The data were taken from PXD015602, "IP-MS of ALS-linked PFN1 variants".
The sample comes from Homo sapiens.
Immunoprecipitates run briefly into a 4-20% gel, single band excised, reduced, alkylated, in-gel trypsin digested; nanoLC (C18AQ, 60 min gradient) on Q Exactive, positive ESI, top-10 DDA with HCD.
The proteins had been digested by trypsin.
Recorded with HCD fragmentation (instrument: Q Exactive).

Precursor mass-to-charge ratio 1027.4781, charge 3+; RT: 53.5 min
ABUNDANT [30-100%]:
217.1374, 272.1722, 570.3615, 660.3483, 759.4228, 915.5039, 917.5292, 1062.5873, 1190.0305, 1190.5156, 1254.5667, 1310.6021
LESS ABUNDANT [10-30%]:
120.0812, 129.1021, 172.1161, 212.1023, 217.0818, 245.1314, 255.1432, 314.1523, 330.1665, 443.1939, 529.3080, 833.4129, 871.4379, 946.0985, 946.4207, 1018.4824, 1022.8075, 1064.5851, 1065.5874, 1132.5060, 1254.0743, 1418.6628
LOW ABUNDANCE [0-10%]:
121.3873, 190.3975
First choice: MLSELKDEYDDLAESEQFGVVMGTVPR with a sodium ion in place of a proton (+21.982 Da) (unlocalised) [40%] / anything else [60%]
Annotation: 120.08 = imm F | 217.08 = internal SE | 217.14 = a2+ | 245.13 = b2+ | 255.14 = y2-NH3+ | 272.17 = y2+ | 314.15 = b3-H2O+ | 330.17 = internal LSE | 443.19 = b4-H2O+ | 529.31 = y5+ | 660.35 = y6+ | 759.42 = y7+ | 871.44 = y16++ | 915.50 = y9+ | 946.10 = y25+++ | 1062.59 = y10+ | 1132.51 = y20++ | 1190.03 = y21++ | 1254.07 = y22++ | 1254.57 = y22++ 13C | 1310.60 = y23++ | 1418.66 = y25++